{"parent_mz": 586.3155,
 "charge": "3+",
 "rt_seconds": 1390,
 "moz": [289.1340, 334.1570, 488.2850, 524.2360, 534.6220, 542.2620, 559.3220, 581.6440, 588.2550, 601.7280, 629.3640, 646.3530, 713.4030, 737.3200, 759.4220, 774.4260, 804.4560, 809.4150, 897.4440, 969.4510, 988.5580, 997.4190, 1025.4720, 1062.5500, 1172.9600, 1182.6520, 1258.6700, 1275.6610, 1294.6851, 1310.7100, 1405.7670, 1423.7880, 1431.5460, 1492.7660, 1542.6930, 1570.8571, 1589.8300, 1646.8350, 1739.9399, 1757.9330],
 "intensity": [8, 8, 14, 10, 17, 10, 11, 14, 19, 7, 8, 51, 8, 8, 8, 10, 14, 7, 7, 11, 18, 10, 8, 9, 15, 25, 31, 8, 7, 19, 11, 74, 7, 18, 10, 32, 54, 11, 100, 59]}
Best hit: WFLQH(cam)RPQVGYIR (confidence 30%)
Annotated peaks: 988.5580 y8; 1182.6520 y9; 1310.7100 y10; 1423.7880 y11; 1570.8571 y12; 334.1570 b2

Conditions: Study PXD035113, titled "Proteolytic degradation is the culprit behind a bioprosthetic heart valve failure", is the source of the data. The specimen is from Homo sapiens. Leaflet tissue homogenised in T-PER with protease inhibitors, acetone precipitation, urea, DTT/iodoacetamide, trypsin digestion, C18 ZipTip desalting; nanoUHPLC C18 (Bruker Fifteen column), timsTOF Pro DDA-PASEF, positive mode. Digestion protease: trypsin.